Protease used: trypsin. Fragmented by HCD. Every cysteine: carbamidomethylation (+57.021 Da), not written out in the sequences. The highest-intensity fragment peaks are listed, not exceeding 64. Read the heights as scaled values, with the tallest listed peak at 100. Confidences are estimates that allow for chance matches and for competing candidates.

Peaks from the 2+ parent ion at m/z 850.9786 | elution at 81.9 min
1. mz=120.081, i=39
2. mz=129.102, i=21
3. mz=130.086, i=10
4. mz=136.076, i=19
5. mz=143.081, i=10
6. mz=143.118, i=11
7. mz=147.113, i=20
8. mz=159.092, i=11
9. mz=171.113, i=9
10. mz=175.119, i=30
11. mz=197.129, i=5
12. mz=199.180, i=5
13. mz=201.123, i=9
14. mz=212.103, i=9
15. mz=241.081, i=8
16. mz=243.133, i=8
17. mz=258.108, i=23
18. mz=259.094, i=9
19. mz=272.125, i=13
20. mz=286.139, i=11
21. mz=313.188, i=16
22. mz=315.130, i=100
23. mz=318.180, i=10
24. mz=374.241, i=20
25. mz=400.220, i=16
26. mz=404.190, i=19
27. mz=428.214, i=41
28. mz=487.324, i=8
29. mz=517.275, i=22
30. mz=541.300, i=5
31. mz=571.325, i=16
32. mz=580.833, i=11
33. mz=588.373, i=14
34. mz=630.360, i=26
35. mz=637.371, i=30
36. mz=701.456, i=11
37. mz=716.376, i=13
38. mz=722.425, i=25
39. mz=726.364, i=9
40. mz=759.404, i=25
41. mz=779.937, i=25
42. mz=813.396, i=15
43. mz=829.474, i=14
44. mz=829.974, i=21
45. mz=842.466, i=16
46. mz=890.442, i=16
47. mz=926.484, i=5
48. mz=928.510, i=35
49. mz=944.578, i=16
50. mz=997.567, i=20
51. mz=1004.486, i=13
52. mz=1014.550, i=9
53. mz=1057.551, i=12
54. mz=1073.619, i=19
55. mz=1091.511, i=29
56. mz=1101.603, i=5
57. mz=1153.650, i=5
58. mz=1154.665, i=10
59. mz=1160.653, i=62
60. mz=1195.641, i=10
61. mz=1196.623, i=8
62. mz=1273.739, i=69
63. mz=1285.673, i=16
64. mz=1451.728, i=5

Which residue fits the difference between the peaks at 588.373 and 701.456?
The observed gap, 113.083, agrees with the residue mass of leucine or isoleucine (L/I), 113.084.

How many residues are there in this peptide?
A total of 16 residues.

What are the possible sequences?
[Carbamyl]-VDGILSEDKLTIGGIK
Confidence: 0.99

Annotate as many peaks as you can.
m/z 147.113: y1
m/z 374.241: y4
m/z 487.324: y5
m/z 588.373: y6
m/z 701.456: y7
m/z 944.578: y9
m/z 1073.619: y10
m/z 1160.653: y11
m/z 580.833: y11^2
m/z 1273.739: y12
m/z 637.371: y12^2
m/z 722.425: y14^2
m/z 779.937: y15^2
m/z 143.081: b1
m/z 258.108: b2
m/z 315.130: b3
m/z 428.214: b4
m/z 541.300: b5
m/z 129.102: y1-H2O
m/z 130.086: y1-NH3
m/z 1196.623: b11-H2O
m/z 400.220: a4
m/z 842.466: precursor-NH3^2
m/z 143.118: GI-CO internal
m/z 171.113: GI internal
m/z 201.123: LS internal
m/z 286.139: DGI internal

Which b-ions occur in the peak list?
b1, b2, b3, b4 and b5.